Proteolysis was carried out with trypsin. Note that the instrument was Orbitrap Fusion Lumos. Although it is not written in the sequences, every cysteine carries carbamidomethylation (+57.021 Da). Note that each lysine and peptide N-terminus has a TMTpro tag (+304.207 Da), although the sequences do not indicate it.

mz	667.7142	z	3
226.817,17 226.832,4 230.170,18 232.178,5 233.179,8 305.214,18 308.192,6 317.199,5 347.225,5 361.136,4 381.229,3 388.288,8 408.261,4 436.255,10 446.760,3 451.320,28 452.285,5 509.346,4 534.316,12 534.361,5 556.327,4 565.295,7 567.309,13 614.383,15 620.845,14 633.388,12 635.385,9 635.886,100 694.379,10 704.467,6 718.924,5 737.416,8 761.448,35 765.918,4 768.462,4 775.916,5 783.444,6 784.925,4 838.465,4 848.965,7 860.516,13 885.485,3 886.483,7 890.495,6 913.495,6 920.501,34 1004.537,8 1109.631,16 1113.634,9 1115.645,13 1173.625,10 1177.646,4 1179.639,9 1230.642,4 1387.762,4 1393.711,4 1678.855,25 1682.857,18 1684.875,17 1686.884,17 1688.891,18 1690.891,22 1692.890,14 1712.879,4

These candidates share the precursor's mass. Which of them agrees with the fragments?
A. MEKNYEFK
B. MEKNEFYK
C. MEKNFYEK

B
Number of matched b and y ions: 9 for A, 15 for B and 9 for C.

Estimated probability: 99%
Labelled peaks: y1+ +K (451.320); y2+ +Y (614.383); y3+ +F (761.448); y3++ (381.229); y4+ +E (890.495); y5+ +N (1004.537); y6++ +K (718.924); y7++ +E (783.444); b1+ +M (436.255); b2+ +E (565.295); b4++ +KN (556.327); b5++ +E (620.845); b6+ +F (1387.762); b6++ (694.379); b7++ +Y (775.916); a1+ (408.261); cleaved tag (305.214)